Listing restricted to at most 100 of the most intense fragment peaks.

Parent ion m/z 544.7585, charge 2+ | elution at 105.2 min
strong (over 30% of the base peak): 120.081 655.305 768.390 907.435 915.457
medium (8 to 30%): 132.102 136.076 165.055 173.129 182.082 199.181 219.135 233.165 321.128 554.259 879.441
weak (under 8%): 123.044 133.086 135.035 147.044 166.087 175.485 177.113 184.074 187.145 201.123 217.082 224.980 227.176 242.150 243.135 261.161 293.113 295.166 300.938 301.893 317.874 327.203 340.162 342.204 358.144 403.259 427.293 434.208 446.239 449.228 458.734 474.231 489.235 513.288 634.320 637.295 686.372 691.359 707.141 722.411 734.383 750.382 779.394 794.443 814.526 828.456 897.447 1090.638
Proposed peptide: (+42.01)-MFLTRSEY (firm)
Modifications: acetylation on the N-terminus; Mass error: +1.5 ppm; Share of listed intensity explained: 72%; Protein: Proteasome subunit alpha type-5 (PSMA5, P28066); Residues: 1-8; Observed mass: 1087.502 Da; Order not fixed by the main ion series: S6-E7
Assigned peaks: 120.081 immonium F, 136.076 immonium Y, 182.082 y1, 217.082 int. SE, 233.165 int. FL-CO, 261.161 int. FL, 293.113 y2-H2O, 321.128 b2, 434.208 b3, 449.228 y7-H2O++, 474.231 int. TRSE, 554.259 y4, 637.295 y5-H2O, 655.305 y5, 691.359 b5, 750.382 y6-H2O, 768.390 y6, 879.441 a7, 897.447 y7-H2O, 907.435 b7, 915.457 y7

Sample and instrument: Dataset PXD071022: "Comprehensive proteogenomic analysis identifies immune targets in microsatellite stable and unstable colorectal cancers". The material is from Homo sapiens. Sample conditions: material: primary tumor tissue (colon); clinical group: colorectal adenocarcinoma; extract: HLA class I peptides (W6/32 immunoprecipitation). Data were acquired on peptides that had not been treated with a protease. Tandem mass spectra were obtained on Orbitrap Ascend.